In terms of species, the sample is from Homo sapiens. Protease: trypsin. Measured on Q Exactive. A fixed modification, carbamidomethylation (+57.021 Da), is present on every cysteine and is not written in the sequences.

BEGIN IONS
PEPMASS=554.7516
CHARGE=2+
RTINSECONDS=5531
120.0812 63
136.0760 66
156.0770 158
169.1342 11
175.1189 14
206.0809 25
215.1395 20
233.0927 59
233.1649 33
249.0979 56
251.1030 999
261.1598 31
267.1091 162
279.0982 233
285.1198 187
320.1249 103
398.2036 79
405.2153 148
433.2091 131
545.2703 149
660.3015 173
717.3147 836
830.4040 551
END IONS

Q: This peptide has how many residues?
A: Its length is 9 residues.

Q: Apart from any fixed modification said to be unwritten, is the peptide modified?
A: Negative.

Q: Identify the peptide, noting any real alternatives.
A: DYLGDFIEH - 99%

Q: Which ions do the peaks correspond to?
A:
mz,ion
120.08,imm. F
136.08,imm. Y
156.08,y1
233.16,internal-FI-CO
251.10,a2
261.16,internal-FI
267.11,y2-H2O
279.10,b2
285.12,y2
320.12,internal-GDF
398.20,y3
433.21,internal-LGDF
545.27,y4
660.30,y5
717.31,y6
830.40,y7

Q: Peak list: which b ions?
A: b2.

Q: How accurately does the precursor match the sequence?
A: Computed m/z 554.7509, giving +1.2 ppm error.